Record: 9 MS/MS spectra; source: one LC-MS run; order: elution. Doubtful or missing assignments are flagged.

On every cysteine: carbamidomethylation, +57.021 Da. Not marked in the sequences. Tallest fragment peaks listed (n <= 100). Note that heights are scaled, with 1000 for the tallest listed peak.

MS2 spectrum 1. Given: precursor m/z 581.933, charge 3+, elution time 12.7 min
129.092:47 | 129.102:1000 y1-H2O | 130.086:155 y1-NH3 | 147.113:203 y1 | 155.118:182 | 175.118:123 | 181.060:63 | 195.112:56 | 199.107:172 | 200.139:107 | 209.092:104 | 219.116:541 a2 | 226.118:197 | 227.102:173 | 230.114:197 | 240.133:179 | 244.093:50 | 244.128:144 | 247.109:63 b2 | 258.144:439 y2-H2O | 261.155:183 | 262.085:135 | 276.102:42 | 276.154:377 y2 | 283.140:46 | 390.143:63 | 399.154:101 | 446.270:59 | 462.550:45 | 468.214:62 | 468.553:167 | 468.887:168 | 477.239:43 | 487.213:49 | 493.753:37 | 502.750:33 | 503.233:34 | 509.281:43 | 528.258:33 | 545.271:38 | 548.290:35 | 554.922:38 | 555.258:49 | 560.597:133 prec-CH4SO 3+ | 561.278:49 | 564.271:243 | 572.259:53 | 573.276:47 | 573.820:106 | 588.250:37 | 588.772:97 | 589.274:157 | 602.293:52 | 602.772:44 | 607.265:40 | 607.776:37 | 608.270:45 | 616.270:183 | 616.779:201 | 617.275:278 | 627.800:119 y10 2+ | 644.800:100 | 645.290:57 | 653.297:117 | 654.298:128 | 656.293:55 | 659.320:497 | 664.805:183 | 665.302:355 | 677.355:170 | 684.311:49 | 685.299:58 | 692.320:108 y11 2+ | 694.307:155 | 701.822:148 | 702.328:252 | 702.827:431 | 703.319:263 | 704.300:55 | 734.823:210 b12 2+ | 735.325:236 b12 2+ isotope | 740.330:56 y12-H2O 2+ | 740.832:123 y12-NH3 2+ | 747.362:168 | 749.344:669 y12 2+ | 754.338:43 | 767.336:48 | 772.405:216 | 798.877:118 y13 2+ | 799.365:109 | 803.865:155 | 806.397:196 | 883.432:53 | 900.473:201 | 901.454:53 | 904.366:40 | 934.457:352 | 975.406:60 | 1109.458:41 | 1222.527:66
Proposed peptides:
- M[+15.9949]VNEAEKYRSEDEK (99%)
Modifications: oxidation on M1
Elemental formula: C71H114N20O29S
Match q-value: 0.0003

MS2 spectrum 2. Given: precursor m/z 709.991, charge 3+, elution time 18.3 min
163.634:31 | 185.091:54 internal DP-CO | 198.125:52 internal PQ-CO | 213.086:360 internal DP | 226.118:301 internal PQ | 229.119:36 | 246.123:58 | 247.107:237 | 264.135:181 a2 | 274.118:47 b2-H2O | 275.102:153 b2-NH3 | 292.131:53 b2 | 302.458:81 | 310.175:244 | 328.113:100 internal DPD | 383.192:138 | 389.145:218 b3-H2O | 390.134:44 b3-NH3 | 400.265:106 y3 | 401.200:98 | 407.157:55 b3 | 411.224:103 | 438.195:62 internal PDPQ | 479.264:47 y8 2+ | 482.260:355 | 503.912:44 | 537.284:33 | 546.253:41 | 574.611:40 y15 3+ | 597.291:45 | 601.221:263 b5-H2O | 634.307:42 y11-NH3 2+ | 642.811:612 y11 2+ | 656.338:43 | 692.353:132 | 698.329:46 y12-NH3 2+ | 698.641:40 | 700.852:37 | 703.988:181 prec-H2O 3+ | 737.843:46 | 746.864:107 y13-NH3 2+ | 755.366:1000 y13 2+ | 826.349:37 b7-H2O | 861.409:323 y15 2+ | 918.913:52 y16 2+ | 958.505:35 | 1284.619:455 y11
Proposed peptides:
- QYDPDPQPDDENAKDRPK (90%)
Modifications: none
Elemental formula: C89H134N26O35
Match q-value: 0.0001

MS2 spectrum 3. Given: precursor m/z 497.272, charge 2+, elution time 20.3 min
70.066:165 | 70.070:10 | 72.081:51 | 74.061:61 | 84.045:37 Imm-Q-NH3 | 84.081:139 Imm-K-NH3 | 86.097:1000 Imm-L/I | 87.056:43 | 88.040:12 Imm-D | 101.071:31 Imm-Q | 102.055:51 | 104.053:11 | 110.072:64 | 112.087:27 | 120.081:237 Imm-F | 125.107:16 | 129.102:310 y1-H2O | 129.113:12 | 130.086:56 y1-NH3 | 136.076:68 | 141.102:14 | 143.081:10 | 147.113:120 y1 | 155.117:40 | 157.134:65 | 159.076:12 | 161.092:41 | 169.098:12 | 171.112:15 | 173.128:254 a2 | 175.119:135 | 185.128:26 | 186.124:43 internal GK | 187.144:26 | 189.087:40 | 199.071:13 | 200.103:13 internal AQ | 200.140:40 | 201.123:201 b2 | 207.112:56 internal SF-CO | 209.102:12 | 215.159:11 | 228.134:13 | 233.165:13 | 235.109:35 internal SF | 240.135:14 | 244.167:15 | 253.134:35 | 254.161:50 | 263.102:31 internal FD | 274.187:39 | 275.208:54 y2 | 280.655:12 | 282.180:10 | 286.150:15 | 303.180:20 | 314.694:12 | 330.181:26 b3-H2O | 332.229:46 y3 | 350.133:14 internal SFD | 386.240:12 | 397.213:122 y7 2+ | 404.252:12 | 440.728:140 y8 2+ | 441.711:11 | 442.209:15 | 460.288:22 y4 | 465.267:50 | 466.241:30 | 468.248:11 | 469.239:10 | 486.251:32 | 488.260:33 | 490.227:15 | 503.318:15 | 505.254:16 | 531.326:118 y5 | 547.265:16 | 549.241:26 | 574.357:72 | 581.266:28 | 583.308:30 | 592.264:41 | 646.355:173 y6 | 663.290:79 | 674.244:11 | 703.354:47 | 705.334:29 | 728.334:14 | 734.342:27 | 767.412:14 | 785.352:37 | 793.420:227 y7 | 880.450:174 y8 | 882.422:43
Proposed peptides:
- LSFDAQGKK (99%)
Modifications: none
Elemental formula: C44H72N12O14
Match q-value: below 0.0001

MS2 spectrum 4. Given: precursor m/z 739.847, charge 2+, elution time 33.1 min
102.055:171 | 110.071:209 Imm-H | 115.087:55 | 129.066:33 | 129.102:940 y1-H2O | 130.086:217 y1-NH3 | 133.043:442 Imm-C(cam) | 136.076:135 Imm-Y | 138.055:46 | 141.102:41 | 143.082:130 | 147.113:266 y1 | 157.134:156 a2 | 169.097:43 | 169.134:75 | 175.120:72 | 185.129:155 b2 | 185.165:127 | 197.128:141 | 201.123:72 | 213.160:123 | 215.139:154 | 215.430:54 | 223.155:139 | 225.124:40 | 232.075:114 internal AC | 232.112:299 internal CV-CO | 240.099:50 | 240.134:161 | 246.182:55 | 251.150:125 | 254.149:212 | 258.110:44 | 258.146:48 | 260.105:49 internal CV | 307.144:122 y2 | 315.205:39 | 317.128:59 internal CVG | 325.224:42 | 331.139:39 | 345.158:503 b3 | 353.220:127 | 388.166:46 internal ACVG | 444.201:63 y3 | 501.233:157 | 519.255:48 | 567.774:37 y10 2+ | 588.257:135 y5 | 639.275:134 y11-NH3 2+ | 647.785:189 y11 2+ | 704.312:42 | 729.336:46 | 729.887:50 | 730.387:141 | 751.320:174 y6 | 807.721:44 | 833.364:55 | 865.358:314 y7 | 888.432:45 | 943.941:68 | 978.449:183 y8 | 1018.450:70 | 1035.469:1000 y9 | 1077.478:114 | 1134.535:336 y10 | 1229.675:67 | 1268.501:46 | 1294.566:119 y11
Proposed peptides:
- LACVGLNYSGHCK (99%)
Modifications: only the fixed ones
Elemental formula: C62H99N19O19S2
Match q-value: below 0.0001

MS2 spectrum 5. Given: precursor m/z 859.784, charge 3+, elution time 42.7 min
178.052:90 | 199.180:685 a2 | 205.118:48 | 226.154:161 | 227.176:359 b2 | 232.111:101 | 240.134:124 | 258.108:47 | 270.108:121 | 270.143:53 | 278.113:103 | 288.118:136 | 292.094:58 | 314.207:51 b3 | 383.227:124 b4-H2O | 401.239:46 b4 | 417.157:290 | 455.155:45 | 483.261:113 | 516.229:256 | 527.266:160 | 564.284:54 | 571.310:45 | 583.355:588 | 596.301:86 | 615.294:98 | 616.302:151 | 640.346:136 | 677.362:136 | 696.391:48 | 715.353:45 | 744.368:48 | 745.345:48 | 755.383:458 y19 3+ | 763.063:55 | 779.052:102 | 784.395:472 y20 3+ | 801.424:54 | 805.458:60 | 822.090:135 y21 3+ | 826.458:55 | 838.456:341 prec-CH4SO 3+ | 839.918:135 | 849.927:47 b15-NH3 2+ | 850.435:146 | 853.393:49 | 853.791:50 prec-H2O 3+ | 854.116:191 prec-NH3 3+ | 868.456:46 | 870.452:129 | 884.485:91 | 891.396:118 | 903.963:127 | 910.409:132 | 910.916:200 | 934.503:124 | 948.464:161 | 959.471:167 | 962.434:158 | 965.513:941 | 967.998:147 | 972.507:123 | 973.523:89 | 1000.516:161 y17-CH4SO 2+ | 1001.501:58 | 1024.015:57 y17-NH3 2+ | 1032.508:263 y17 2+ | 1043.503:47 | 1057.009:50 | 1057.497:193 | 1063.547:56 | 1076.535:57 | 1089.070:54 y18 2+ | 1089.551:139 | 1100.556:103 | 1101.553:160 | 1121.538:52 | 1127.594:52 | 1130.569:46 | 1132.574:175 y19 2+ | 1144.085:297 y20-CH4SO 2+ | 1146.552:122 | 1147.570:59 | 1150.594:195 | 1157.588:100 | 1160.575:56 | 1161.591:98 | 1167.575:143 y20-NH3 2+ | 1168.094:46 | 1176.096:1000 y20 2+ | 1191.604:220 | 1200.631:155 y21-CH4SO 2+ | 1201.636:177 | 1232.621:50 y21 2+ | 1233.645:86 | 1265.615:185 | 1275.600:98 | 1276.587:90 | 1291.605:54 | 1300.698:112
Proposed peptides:
- IISSLLQHM[+15.9949]DSLIM[+15.9949]TSSIKHYK (60%)
- something else (40%)
Looks chimeric with: IAEKEALAGTWDGEAR, charge 2, m/z 858.93; its peaks: 571.31 b5, 891.40 y8, 962.43 y9, 1146.55 y11, 1275.60 y12

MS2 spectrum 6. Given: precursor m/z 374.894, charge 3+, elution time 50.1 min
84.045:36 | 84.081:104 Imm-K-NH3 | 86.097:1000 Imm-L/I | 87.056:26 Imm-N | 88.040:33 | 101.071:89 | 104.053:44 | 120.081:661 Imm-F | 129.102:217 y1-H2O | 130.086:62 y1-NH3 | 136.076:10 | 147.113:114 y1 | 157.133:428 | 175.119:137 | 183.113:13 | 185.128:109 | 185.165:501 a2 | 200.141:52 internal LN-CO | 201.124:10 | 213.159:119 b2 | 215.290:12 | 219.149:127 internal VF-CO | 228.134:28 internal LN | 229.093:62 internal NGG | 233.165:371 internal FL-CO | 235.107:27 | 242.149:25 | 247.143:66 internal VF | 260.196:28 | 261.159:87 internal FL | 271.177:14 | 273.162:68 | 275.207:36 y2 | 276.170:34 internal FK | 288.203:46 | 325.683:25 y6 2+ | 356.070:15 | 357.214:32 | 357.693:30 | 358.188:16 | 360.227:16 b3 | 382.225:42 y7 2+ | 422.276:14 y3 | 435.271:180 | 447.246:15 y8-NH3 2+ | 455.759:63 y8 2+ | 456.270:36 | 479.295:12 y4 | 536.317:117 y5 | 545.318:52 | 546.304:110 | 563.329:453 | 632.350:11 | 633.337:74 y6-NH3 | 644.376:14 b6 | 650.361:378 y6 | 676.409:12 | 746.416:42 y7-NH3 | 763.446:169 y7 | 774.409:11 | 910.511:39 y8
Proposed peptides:
- LVFLNGGFKK (99%)
Modifications: none
Elemental formula: C55H87N13O12
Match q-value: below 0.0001

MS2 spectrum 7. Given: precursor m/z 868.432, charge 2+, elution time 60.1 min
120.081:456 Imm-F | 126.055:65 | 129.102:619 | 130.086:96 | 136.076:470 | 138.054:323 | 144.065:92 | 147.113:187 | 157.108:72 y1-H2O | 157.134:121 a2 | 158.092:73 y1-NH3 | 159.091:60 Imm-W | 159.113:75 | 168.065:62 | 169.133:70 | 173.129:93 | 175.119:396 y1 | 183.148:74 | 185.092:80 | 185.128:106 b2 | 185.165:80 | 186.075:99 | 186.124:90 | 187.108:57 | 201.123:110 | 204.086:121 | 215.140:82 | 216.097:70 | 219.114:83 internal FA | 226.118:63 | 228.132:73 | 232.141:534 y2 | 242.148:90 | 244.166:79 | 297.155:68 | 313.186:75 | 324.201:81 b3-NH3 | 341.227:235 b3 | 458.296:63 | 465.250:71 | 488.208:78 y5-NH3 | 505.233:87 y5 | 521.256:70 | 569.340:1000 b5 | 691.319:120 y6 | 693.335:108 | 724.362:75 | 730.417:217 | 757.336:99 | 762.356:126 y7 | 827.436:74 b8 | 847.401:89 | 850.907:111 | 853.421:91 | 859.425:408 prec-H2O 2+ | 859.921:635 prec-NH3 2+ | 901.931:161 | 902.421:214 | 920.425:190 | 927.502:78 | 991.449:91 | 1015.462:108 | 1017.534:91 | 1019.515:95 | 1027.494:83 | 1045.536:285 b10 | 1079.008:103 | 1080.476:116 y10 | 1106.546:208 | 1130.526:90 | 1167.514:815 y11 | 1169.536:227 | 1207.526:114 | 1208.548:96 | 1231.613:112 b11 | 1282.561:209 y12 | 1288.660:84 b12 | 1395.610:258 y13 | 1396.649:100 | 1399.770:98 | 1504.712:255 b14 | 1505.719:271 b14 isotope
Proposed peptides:
- ALRLDSGNFAWGSEGR (99%)
Modifications: none
Elemental formula: C75H114N24O24
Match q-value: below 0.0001

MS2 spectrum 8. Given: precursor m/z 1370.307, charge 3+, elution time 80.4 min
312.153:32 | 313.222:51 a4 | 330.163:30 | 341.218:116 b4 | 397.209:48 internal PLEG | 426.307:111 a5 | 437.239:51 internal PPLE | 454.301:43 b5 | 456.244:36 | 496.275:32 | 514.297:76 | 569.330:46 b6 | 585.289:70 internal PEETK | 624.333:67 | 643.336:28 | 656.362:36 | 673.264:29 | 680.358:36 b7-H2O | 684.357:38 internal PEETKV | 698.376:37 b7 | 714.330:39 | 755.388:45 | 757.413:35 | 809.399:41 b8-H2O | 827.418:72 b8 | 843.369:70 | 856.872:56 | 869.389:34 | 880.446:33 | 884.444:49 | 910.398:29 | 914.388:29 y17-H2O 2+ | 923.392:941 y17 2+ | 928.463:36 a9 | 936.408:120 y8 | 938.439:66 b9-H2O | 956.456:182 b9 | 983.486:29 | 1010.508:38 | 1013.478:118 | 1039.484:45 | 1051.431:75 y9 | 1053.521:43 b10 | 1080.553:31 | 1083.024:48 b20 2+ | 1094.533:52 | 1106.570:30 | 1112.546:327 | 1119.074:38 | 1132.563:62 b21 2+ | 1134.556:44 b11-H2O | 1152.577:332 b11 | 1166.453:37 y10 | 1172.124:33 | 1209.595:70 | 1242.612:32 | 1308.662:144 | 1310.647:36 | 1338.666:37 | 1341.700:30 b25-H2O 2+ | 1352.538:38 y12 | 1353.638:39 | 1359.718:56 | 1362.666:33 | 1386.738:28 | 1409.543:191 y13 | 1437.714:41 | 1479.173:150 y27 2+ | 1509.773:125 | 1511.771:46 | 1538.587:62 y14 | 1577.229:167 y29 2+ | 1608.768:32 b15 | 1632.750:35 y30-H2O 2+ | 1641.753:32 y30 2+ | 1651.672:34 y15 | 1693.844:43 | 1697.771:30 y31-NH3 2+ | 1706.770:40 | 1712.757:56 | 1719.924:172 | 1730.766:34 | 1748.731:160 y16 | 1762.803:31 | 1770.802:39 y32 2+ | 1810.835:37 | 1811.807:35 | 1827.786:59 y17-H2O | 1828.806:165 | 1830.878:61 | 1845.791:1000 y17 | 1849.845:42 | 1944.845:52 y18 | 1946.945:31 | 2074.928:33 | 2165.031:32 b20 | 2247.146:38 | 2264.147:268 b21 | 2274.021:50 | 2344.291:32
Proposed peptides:
- LGLGIDEEEPVPEETKVAEEVPPLEGGEDDASRMEEVD (99%)
Modifications: none
Elemental formula: C173H274N42O71S
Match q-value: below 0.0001

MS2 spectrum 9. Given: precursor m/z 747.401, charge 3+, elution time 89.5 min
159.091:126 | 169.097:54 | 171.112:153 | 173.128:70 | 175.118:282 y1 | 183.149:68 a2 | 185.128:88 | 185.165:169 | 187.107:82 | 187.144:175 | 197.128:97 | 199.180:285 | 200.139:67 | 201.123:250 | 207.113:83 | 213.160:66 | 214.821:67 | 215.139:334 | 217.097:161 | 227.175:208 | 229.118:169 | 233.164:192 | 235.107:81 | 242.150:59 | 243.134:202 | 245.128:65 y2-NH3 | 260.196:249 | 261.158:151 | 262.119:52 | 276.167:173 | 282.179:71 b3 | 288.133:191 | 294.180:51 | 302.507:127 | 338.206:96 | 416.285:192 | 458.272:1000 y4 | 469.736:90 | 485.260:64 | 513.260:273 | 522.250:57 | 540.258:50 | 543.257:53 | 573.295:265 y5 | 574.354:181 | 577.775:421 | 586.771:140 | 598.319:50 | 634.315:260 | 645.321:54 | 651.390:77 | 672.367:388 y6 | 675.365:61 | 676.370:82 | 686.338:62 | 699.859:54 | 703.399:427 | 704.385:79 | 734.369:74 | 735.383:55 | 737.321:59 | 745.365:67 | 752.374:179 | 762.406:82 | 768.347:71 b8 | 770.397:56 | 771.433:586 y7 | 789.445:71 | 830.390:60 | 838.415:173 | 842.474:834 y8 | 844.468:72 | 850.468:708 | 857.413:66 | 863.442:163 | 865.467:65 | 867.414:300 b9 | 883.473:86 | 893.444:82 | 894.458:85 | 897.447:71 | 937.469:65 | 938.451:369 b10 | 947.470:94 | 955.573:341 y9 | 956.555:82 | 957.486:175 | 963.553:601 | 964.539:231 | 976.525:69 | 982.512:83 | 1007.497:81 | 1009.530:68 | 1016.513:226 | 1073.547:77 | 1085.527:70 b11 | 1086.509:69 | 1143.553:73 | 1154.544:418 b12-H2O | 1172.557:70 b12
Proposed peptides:
- IPAANADDVAFSLIAVVDPVSR (99%)
Modifications: none
Elemental formula: C100H162N26O32
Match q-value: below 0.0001

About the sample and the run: Sampled organism(s): Nasonia vitripennis. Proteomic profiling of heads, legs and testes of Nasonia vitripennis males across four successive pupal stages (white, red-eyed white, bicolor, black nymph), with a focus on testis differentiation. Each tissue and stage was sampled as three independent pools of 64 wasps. The protein sample was treated with trypsin for digestion. Run on Q Exactive HF.